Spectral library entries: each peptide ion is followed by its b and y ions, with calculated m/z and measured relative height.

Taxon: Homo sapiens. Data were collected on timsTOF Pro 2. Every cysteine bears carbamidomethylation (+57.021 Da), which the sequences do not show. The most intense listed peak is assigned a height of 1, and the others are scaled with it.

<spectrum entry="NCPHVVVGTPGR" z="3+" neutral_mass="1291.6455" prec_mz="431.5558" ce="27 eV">
<x>255.100 275.081 329.193 430.241 461.267 487.262 509.193 531.263 586.331 608.261 685.399 784.468 863.419 921.526</x>
<rel_int>0.32 0.44 0.35 0.35 0.37 1.00 0.52 0.14 0.67 0.14 0.56 0.49 0.07 0.07</rel_int>
<ann>"b4^2" "b2" "y3" "y4" "y9^2" "y5" "b4" "b10^2" "y6" "b5" "y7" "y8" "b8" "y9"</ann>
</spectrum>

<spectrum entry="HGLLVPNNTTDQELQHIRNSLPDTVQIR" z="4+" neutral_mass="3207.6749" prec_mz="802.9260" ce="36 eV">
<x>414.732 520.324 616.378 617.377 649.862 731.420 828.457 845.463 1132.093 1182.617 1191.120</x>
<rel_int>0.62 0.85 0.18 0.68 0.52 0.21 1.00 0.15 0.36 0.79 0.55</rel_int>
<ann>"y7^2" "b5" "y5" "b6" "y11^2" "b7" "y7" "b8" "y19^2" "y20^2" "b21^2"</ann>
</spectrum>

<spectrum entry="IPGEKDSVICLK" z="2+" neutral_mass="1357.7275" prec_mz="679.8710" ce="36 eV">
<x>260.197 420.228 525.303 533.312 640.330 719.412 834.439 1099.545 1148.598 1245.651</x>
<rel_int>0.34 0.57 0.41 0.44 1.00 0.72 0.39 0.34 0.79 0.20</rel_int>
<ann>"y2" "y3" "b5" "y4" "b6" "y6" "y7" "b10" "y10" "y11"</ann>
</spectrum>